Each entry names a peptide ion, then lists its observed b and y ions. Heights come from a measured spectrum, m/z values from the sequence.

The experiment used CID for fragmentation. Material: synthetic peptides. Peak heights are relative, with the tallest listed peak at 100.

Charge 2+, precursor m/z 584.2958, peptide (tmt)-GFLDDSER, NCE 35
175.119[11%] "y1"|287.192[6%] "b1"|304.162[2%] "y2"|391.194[85%] "y3"|
434.260[11%] "b2"|506.221[76%] "y4"|547.344[13%] "b3"|621.247[4%] "y5"|
662.371[88%] "b4"|734.332[5%] "y6"|777.398[100%] "b5"|864.430[11%] "b6"|
881.400[4%] "y7"|993.473[28%] "b7"

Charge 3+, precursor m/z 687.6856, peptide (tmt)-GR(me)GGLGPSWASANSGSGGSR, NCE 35
229.158[1%] "b2²⁺"|257.669[2%] "b3²⁺"|262.151[1%] "y2"|286.179[2%] "b4²⁺"|
287.192[3%] "b1"|304.143[1%] "y7²⁺"|319.172[2%] "y3"|342.721[5%] "b5²⁺"|
361.165[1%] "y8²⁺"|371.232[8%] "b6²⁺"|376.194[9%] "y4"|396.683[3%] "y9²⁺"|
419.758[7%] "b7²⁺"|440.199[11%] "y10²⁺"|457.308[5%] "b2"|463.226[10%] "y5"|
463.274[25%] "b8²⁺"|475.718[2%] "y11²⁺"|514.330[7%] "b3"|520.247[34%] "y6"|
556.314[63%] "b9²⁺"|568.758[8%] "y12²⁺"|571.351[37%] "b4"|591.833[100%] "b10²⁺"|
607.279[50%] "y7"|612.274[28%] "y13²⁺"|635.349[84%] "b11²⁺"|660.800[27%] "y14²⁺"|
670.867[64%] "b12²⁺"|684.435[48%] "b5"|689.311[1%] "y15²⁺"|721.322[100%] "y8"|
741.457[8%] "b6"|745.853[6%] "y16²⁺"|771.405[20%] "b14²⁺"|774.363[3%] "y17²⁺"|
792.359[33%] "y9"|799.915[4%] "b15²⁺"|802.874[6%] "y18²⁺"|838.510[5%] "b7"|
843.431[13%] "b16²⁺"|871.942[8%] "b17²⁺"|879.391[80%] "y10"|887.933[3%] "y19²⁺"|
900.453[7%] "b18²⁺"|925.542[11%] "b8"|943.969[19%] "b19²⁺"|950.429[28%] "y11"|
1111.621[5%] "b9"|1136.508[4%] "y12"|1182.658[4%] "b10"|1223.540[3%] "y13"|
1269.690[2%] "b11"|1320.593[1%] "y14"|1340.727[2%] "b12"

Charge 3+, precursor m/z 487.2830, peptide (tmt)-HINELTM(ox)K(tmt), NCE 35
262.159[8%] "y2²⁺"|297.682[9%] "b3²⁺"|312.683[40%] "y3²⁺"|362.203[58%] "b4²⁺"|
367.229[5%] "b1"|369.225[14%] "y4²⁺"|376.276[41%] "y1"|418.745[100%] "b5²⁺"|
433.746[3%] "y5²⁺"|469.269[69%] "b6²⁺"|480.313[9%] "b2"|523.311[66%] "y2"|
542.787[12%] "b7²⁺"|547.310[19%] "y7²⁺"|594.356[9%] "b3"|624.359[76%] "y3"|
723.399[20%] "b4"|737.443[5%] "y4"|836.483[21%] "b5"|866.485[1%] "y5"|
937.530[3%] "b6"

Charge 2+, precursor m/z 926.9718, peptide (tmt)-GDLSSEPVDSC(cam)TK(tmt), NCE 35
376.276[5%] "y1"|402.219[23%] "b2"|477.323[4%] "y2"|515.303[11%] "b3"|
602.335[9%] "b4"|637.354[5%] "y3"|689.367[14%] "b5"|724.386[100%] "y4"|
726.366[2%] "y11²⁺"|818.409[50%] "b6"|839.413[14%] "y5"|938.481[1%] "y6"|
1014.531[7%] "b8"|1035.534[66%] "y7"|1129.557[65%] "b9"|1164.577[6%] "y8"|
1216.589[2%] "b10"|1251.609[6%] "y9"|1338.641[10%] "y10"|1376.620[1%] "b11"|
1451.725[14%] "y11"|1477.668[5%] "b12"

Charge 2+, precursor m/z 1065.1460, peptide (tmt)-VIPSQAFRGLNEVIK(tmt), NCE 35
329.239[1%] "b1"|376.276[5%] "y1"|442.323[7%] "b2"|489.360[2%] "y2"|
588.428[2%] "y3"|652.898[3%] "y9²⁺"|688.417[1%] "y10²⁺"|706.914[2%] "b11²⁺"|
752.446[1%] "y11²⁺"|754.466[1%] "b5"|771.435[3%] "b12²⁺"|820.970[4%] "b13²⁺"|
825.503[3%] "b6"|844.488[3%] "y13²⁺"|877.512[5%] "b14²⁺"|901.030[4%] "y14²⁺"|
944.598[2%] "y6"|972.572[2%] "b7"|1001.619[100%] "y7"|1128.673[1%] "b8"|
1412.821[1%] "b11"|1541.864[3%] "b12"|1640.932[2%] "b13"|1687.969[11%] "y13"|
1754.016[3%] "b14"|1801.053[2%] "y14"

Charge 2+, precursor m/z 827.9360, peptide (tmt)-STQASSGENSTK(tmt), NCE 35
317.202[9%] "b1"|376.276[12%] "y1"|476.251[15%] "y7²⁺"|477.323[14%] "y2"|
546.308[45%] "b3"|555.285[18%] "y9²⁺"|564.355[42%] "y3"|617.346[39%] "b4"|
678.398[32%] "y4"|704.378[39%] "b5"|791.410[100%] "b6"|807.441[9%] "y5"|
848.431[5%] "b7"|864.462[35%] "y6"|951.494[28%] "y7"|977.474[35%] "b8"|
1038.526[45%] "y8"|1091.517[22%] "b9"|1109.564[39%] "y9"|1178.549[11%] "b10"|
1237.622[7%] "y10"|1279.596[12%] "b11"